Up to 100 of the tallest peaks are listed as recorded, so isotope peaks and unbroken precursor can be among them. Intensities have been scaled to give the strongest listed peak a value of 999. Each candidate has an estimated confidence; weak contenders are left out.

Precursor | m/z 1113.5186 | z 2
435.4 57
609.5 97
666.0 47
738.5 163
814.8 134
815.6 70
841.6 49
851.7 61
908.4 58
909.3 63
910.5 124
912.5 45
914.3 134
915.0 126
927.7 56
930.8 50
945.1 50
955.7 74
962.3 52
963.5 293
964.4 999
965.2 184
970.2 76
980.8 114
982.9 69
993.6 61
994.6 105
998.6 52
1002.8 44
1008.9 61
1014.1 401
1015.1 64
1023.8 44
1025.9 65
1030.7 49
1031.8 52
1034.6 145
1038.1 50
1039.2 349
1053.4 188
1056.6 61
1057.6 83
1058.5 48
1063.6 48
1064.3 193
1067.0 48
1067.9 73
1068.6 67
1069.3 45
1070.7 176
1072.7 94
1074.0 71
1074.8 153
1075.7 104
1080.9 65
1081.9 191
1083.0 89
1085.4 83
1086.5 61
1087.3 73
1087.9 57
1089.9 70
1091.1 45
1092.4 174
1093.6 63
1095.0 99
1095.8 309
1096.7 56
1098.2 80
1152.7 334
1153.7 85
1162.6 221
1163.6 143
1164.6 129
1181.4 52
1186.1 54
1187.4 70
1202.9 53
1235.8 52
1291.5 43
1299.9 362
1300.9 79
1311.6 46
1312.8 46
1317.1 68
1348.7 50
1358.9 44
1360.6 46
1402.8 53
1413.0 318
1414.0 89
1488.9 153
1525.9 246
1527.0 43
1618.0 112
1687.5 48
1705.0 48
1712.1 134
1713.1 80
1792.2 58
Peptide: SAENLGELLM[+15.9949]GDEIESSPYR
Posterior probability: 0.99
Alternatives: none found
Chemical formula: C93H148N24O37S
Mass error: +3.1 ppm
Cleavages seen: 14 of 19
Measured neutral mass: 2225.023 Da
Matched peaks: [(435.4, "y3"), (609.5, "y5"), (738.5, "y6"), (814.8, "b8"), (815.6, "b8 isotope"), (851.7, "y7"), (910.5, "b9-NH3"), (927.7, "b9"), (970.2, "y17^2"), (980.8, "y8"), (1034.6, "y18^2"), (1056.6, "b10-H2O"), (1074.8, "b10"), (1075.7, "b10 isotope"), (1095.8, "y9"), (1096.7, "y9 isotope"), (1152.7, "y10"), (1153.7, "y10 isotope"), (1299.9, "y11"), (1300.9, "y11 isotope"), (1358.9, "b13-NH3"), (1413.0, "y12"), (1414.0, "y12 isotope"), (1488.9, "b14"), (1525.9, "y13"), (1527.0, "y13 isotope"), (1618.0, "b15"), (1705.0, "b16"), (1712.1, "y15"), (1713.1, "y15 isotope"), (1792.2, "b17")]

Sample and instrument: Organism(s): Selaginella moellendorffii. Proteins were proteolysed with trypsin. Recorded on Orbitrap Fusion Lumos. Fragment m/z values are accurate only to about 0.5.